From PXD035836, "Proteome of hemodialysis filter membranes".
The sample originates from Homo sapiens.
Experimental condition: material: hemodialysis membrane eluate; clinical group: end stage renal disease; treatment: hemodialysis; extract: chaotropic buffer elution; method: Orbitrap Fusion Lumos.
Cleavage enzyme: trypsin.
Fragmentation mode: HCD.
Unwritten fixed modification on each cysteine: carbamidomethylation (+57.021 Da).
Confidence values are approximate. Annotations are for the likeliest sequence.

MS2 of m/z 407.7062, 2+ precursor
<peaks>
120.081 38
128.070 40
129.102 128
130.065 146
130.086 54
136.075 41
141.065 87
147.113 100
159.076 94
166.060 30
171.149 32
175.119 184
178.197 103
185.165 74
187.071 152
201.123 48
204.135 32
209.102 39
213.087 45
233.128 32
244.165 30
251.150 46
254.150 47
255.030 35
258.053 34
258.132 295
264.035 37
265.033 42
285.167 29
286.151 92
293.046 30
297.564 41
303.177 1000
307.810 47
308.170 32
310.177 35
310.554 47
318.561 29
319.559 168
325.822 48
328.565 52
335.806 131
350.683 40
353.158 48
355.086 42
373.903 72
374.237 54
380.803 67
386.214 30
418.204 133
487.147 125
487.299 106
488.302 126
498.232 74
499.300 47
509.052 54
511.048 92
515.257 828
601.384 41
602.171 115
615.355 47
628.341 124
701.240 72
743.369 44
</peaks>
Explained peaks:
  175.12 y1+
  303.18 y2+
  418.20 y3+
  515.26 y4+
  258.13 y4++
  628.34 y5+
  743.37 y6+
  187.07 b2+
  285.17 y2-H2O+
  286.15 y2-NH3+
  498.23 y4-NH3+
  159.08 a2+
  213.09 int(PD)
Top candidate: ADLPDQR - 99%
Modifications: none
Precursor error: -0.3 ppm
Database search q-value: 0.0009
Source protein: Ras-related protein Rab-27B (RAB27B, O00194)
Location: 135-141
Measured neutral mass: 813.398 Da